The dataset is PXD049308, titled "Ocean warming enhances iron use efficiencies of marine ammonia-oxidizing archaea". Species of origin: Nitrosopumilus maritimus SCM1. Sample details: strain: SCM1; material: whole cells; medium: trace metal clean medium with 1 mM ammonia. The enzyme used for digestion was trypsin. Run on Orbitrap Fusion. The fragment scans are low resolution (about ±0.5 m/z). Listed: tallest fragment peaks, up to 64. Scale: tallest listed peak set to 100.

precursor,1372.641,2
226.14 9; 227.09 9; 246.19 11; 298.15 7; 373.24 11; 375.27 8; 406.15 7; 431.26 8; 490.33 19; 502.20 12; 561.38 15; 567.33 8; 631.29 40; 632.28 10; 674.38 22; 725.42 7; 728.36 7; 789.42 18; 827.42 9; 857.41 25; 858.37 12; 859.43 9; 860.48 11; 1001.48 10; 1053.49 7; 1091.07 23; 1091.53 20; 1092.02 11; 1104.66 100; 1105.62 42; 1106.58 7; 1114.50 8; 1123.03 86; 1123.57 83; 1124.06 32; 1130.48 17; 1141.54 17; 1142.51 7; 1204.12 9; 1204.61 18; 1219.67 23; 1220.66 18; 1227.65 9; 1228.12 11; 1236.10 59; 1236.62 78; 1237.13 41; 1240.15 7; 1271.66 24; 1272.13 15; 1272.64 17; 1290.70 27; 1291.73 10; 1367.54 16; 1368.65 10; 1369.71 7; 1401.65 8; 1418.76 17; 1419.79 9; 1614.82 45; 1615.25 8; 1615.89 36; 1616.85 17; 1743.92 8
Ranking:
* TTAPEPQM[+15.9949]EEPVQADPFADLADEVK | 99%
Modified residues: oxidation on M8; Bond coverage: 17 of 24; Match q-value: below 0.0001; From protein: Blue (Type 1) copper domain protein (Nmar_1102, A9A4M0); Location: 43-67; Organism: Nitrosopumilus maritimus; Residues the ladder does not order: P4-E5, P6-Q7, M8-E9, P16-F17, E23-K25
Peak identities:
- 375.27: y3
- 490.33: y4
- 561.38: y5
- 674.38: y6
- 789.42: y7
- 860.48: y8
- 1104.66: y10
- 1219.67: y11
- 1290.70: y12
- 1418.76: y13
- 1614.82: y15
- 1743.92: y16
- 1123.03: y20^2+
- 1236.10: y22^2+
- 1271.66: y23^2+
- 725.42: b7
- 1001.48: b9
- 1130.48: b10
- 1227.65: b11
- 1401.65: y13-17
- 246.19: a3 or y2
- 1105.62: y10 isotope
- 1220.66: y11 isotope
- 1291.73: y12 isotope
- 1419.79: y13 isotope